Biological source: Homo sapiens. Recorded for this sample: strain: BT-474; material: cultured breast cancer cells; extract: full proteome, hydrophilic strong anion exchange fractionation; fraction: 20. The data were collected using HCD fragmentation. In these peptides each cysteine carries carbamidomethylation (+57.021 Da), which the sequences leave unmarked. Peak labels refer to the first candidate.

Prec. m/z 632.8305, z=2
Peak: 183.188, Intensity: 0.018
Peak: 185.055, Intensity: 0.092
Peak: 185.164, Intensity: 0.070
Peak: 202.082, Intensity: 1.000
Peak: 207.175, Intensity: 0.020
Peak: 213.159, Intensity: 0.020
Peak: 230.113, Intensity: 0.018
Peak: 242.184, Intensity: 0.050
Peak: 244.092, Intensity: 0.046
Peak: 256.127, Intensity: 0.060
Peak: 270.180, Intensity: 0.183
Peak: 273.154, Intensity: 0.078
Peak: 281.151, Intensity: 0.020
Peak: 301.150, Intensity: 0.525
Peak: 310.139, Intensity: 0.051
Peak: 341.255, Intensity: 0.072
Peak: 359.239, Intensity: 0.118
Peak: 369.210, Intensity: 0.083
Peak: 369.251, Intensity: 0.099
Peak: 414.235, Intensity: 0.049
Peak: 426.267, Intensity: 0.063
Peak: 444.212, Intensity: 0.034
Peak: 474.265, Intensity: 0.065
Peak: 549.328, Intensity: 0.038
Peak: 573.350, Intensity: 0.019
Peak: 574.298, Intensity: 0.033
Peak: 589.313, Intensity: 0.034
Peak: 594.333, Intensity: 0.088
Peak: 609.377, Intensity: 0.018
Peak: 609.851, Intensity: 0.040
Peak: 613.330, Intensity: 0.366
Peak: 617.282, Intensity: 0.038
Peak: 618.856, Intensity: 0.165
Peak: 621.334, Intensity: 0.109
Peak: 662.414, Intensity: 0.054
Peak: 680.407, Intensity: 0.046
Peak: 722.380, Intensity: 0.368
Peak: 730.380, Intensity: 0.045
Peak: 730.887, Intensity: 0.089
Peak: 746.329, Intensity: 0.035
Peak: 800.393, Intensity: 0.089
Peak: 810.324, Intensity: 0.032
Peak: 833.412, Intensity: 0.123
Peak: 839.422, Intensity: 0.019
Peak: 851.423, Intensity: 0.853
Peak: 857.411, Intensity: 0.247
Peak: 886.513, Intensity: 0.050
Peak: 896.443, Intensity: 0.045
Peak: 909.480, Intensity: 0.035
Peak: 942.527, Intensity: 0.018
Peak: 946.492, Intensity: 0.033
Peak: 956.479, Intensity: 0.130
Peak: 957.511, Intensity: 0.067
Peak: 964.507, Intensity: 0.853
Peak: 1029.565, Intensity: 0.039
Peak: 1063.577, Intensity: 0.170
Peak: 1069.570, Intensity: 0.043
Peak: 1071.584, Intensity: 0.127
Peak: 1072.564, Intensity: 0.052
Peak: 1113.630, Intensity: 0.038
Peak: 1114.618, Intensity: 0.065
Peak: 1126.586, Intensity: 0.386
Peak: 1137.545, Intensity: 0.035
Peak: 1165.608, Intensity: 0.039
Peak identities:
185.055	b2-NH3
185.164	int VI-CO
202.082	b2
213.159	int VI
273.154	a3
301.150	b3
359.239	y3
414.235	b4
474.265	y4
589.313	y10++
621.334	y5
722.380	y6
833.412	y7-H2O
851.423	y7
946.492	y8-H2O
964.507	y8
1063.577	y9
Likeliest peptide: SNVIETFDIAR
Estimated confidence: confident
PTMs: none; Chemical formula: C55H89N15O19; Intensity explained: 57%; Protein match: START domain-containing protein 10 (STARD10, Q9Y365); Protein positions: 97-107; Neutral mass: 1263.646 Da; Residues the ladder does not order: I9-R11